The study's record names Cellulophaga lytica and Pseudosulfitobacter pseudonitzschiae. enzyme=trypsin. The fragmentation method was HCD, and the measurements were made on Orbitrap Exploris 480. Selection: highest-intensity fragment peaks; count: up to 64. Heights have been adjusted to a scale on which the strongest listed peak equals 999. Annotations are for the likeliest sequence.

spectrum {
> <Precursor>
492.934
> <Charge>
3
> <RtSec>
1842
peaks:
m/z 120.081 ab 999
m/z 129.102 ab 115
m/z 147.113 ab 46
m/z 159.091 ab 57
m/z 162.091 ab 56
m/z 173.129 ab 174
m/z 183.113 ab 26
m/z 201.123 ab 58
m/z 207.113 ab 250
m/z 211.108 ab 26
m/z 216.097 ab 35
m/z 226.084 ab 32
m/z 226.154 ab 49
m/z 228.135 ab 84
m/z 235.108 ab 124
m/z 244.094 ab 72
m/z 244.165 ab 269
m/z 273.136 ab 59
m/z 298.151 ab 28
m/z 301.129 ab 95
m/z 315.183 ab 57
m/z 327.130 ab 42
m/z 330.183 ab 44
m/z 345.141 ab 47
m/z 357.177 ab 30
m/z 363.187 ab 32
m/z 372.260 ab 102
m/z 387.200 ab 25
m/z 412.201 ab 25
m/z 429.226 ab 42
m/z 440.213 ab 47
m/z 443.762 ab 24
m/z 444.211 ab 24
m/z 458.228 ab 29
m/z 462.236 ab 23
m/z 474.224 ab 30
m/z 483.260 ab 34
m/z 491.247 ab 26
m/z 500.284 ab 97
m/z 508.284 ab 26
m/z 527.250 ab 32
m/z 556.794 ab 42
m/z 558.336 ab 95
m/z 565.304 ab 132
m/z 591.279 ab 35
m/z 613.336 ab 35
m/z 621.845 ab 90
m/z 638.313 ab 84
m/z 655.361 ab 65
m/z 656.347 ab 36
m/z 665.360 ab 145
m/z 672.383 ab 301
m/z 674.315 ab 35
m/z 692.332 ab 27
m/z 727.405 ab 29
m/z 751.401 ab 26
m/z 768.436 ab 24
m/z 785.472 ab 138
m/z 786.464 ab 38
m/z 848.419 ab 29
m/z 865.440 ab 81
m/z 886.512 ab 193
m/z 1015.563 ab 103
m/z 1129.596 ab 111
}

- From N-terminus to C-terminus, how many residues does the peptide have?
  12 residues in total.

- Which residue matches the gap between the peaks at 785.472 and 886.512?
  The gap amounts to 101.040; the matching residue is threonine (T) at residue mass 101.048.

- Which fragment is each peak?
  120.081 imm F
129.102 y1-H2O
147.113 y1
159.091 imm W
173.129 internal SL-CO
183.113 internal SL-H2O
201.123 internal SL
207.113 a2
216.097 internal NE-CO
226.084 internal NE-H2O
226.154 y2-H2O
228.135 internal LN
235.108 b2
244.094 internal NE
244.165 y2
273.136 internal NW-CO
301.129 internal NW
315.183 internal WK
327.130 internal NET-H2O
330.183 b3-H2O
345.141 internal NET
357.177 internal LNE
372.260 y3
429.226 internal NWK
443.762 y7++
444.211 internal SLNE
458.228 internal LNET
462.236 b4
508.284 y8++
556.794 y9-NH3++
558.336 y4
565.304 y9++
591.279 b5
613.336 y10-NH3++
621.845 y10++
655.361 y5-NH3
656.347 y11-H2O++
665.360 y11++
672.383 y5
674.315 b6-H2O
692.332 b6
768.436 y6-NH3
785.472 y6
886.512 y7
1015.563 y8
1129.596 y9

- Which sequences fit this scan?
  FSLNETINWKPK, probability 0.99

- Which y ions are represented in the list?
  y1, y2, y3, y4, y5, y6, y7, y8, y9, y10 and y11.